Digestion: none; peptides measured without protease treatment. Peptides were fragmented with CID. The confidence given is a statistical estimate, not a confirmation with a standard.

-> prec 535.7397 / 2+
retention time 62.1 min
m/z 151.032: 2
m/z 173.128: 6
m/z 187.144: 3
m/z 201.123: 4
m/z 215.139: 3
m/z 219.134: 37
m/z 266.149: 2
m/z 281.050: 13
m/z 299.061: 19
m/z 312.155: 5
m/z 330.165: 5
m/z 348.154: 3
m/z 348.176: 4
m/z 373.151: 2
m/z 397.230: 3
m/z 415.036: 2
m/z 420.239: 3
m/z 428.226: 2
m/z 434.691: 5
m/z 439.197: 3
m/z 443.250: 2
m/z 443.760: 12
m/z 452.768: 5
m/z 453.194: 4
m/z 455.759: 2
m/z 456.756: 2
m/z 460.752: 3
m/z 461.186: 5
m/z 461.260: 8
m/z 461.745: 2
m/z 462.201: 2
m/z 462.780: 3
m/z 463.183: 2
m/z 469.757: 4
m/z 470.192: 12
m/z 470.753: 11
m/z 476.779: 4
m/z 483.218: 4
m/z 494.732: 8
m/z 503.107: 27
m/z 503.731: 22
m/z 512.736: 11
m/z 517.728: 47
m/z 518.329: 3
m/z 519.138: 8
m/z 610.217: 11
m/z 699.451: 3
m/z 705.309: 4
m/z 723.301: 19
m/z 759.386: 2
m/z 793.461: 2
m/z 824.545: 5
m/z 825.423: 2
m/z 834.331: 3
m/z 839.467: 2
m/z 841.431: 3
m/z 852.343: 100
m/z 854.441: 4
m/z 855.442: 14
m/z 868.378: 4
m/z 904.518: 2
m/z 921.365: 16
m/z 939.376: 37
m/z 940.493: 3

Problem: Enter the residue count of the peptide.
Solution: Its length is 9 residues.

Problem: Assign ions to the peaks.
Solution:
* 201.123 = y2-H2O
* 219.134 = y2
* 330.165 = y3-H2O
* 348.154 = b3
* 348.176 = y3
* 443.250 = y4-H2O
* 461.260 = y4
* 463.183 = b4
* 610.217 = b5
* 705.309 = y6-H2O
* 723.301 = b6
* 834.331 = b7-H2O
* 852.343 = b7
* 868.378 = y7-H2O
* 921.365 = b8-H2O
* 939.376 = b8

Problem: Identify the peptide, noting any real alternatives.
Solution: SPYDM(+15.99)LESI - 0.99

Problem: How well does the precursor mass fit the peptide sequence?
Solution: m/z calculated: 535.7392. Resulting error: +1.0 ppm.

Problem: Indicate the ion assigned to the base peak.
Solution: That peak, m/z 852.343, is b7: the first 7 residues (SPYDMLE), charge 1+.

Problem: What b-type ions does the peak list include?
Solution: b3, b4, b5, b6, b7 and b8.

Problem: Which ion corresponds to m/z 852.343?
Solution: m/z 852.343 is b7: the first 7 residues (SPYDMLE), charge 1+.